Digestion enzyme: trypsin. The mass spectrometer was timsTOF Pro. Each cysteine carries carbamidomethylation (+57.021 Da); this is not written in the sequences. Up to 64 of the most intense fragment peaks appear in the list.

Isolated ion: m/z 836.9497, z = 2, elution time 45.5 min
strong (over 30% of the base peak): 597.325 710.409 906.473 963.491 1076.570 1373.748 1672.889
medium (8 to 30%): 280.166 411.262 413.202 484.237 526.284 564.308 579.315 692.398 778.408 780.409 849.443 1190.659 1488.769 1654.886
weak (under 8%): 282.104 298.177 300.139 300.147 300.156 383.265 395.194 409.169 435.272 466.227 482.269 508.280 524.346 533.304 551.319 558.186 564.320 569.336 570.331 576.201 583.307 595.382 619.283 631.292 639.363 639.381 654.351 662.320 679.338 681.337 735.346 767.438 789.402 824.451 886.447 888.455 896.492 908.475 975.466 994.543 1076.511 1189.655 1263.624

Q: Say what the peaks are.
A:
435.27  y3 +FIR
564.32  y4 +E
679.34  y5 +D
778.41  y6 +V
849.44  y7 +A
906.47  y8 +G
963.49  y9 +G
1076.57  y10 +L
1189.66  y11 +L
1373.75  y13 +PS
1488.77  y14 +D
780.41  y15^2 +A
300.16  b3 +IAD
484.24  b5 +PS
597.33  b6 +L
710.41  b7 +L
767.44  b8 +G
824.45  b9 +G
994.54  b11 +AV
662.32  y5-NH3
888.46  y8-H2O
466.23  b5-H2O
579.32  b6-H2O
692.40  b7-H2O
1672.89  precursor
280.17  int(PSL-H2O)
298.18  int(PSL)
411.26  int(PSLL)
413.20  int(DPSL)

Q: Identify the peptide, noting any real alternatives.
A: IADPSLLGGAVDEFIR (confidence 0.99)

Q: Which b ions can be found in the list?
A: b3, b5, b6, b7, b8, b9 and b11.